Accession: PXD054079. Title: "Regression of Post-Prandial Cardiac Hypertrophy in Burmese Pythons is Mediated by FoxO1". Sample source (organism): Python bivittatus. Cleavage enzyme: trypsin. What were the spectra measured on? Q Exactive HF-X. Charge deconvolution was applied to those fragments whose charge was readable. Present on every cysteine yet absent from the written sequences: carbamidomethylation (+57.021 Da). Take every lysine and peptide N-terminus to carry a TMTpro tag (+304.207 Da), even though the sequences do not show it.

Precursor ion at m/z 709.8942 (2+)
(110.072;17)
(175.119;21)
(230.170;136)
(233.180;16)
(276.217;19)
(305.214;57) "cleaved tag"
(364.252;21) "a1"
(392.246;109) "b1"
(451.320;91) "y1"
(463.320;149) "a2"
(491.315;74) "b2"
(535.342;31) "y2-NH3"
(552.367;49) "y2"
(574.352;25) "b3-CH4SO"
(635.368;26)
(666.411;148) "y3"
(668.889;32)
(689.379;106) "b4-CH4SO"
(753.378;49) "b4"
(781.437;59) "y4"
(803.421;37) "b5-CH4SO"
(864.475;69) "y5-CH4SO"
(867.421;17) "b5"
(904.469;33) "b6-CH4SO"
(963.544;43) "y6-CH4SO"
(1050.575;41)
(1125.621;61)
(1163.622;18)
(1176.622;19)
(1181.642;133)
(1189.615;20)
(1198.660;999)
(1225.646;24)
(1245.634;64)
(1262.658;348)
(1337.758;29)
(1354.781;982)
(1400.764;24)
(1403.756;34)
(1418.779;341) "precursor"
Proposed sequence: SVM(+15.99)DNTK
Posterior probability: 0.99
Formula: C47[13C]14H105N11[15N]4O20S; Calculated monoisotopic mass: 1417.7732 Da; Intensity explained: 33%; Bonds covered: 6 of 6; Organism: Python bivittatus; Observed mass: 1417.774 Da; Order taken from the database: none